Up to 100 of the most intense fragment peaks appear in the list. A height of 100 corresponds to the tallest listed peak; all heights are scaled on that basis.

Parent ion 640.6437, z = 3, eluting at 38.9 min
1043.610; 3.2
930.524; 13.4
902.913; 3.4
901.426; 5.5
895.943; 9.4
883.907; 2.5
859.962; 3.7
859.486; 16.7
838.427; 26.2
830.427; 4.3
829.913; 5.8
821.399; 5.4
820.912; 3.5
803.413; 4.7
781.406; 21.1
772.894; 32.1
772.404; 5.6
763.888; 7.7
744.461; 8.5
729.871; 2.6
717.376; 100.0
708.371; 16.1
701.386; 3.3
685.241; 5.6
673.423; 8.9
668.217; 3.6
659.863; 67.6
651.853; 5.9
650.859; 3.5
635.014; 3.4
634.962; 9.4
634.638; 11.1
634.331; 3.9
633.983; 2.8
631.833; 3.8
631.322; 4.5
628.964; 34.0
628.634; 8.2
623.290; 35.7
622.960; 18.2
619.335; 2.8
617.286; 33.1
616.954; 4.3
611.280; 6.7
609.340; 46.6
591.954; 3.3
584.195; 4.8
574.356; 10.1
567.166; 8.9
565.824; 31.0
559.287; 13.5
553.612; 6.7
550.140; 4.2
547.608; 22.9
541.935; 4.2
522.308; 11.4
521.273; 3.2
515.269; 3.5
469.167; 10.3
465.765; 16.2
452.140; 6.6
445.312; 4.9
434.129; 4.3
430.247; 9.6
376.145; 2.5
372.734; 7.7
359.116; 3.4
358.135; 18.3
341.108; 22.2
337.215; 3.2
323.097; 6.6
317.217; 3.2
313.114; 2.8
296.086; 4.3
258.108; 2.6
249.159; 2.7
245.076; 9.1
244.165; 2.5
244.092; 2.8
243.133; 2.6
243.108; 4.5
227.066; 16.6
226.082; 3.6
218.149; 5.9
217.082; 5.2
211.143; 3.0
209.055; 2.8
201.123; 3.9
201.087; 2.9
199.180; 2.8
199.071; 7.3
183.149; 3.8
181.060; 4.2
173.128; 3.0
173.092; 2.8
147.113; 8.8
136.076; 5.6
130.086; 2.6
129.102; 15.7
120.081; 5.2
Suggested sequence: EDNQDTSSLADAVEKVAK
How sure: 0.99
Formula: C78H130N22O34
Mass error: -1.4 ppm
Share of listed intensity explained: 65%
Cleavages seen: 17 of 17
Annotation: 129.10: y(1)-H2O | 130.09: y(1)-NH3 | 147.11: y(1) | 201.12: y(2)-NH3 | 217.08: a(2) | 218.15: y(2) | 227.07: b(2)-H2O | 243.11: internal NQ | 244.09: internal QD | 245.08: b(2) | 258.11: internal ADA | 317.22: y(3) | 337.22: y(6) 2+ | 341.11: b(3)-H2O | 358.14: internal DNQ | 359.12: b(3) | 372.73: y(7) 2+ | 430.25: y(8) 2+ | 445.31: y(4) | 465.77: y(9) 2+ | 469.17: b(4)-H2O | 521.27: y(15) 3+ | 522.31: y(10) 2+ | 559.29: y(16) 3+ | 565.82: y(11) 2+ | 574.36: y(5) | 584.20: b(5)-H2O | 609.34: y(12) 2+ | 634.64: parent-H2O 3+ | 634.96: parent-NH3 3+ | 650.86: y(13)-H2O 2+ | 659.86: y(13) 2+ | 673.42: y(6) | 685.24: b(6)-H2O | 708.37: y(14)-H2O 2+ | 717.38: y(14) 2+ | 744.46: y(7) | 772.40: y(15)-H2O 2+ | 772.89: y(15)-NH3 2+ | 781.41: y(15) 2+ | 829.91: y(16)-NH3 2+ | 838.43: y(16) 2+ | 859.49: y(8) | 895.94: y(17) 2+ | 930.52: y(9) | 1043.61: y(10)

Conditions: Sample details: run type: standard. Fragmentation technique: HCD. The peptides are synthetic standards.